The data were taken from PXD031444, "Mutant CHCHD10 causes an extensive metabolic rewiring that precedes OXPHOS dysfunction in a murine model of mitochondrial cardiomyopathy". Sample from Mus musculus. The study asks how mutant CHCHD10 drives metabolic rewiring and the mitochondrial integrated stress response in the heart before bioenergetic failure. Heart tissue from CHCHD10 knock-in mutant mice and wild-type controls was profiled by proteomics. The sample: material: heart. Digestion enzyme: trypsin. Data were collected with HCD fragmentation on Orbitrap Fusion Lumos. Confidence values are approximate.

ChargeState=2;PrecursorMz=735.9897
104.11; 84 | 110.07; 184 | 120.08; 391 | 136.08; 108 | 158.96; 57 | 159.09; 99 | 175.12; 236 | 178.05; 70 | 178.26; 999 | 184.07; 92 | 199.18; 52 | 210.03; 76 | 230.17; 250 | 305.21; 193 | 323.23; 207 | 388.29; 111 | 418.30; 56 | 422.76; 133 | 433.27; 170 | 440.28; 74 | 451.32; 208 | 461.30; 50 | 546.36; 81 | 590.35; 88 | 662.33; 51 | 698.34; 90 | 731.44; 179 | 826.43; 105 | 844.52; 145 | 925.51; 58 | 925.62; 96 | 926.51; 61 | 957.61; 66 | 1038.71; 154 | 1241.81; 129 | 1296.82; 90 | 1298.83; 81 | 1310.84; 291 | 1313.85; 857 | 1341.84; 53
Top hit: [TMTpro]-QLGQLLLLLR
Match probability: 0.99
PTMs: a TMTpro tag on the N-terminus
Molecular formula: C62[13C]7H124N16[15N]2O16
Precursor mass error: +2.1 ppm
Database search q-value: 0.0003
From protein: TBC1 domain family member 17 (Tbc1d17, Q8BYH7)
Taxon: Mus musculus
Observed mass: 1469.965 Da
Assignments:
| m/z | ion |
|---|---|
| 175.12 | y1 |
| 305.21 | cleaved tag |
| 433.27 | b1 |
| 546.36 | b2 |
| 731.44 | b4 |
| 844.52 | b5 |
| 925.62 | y8 |
| 957.61 | b6 |
| 1038.71 | y9 |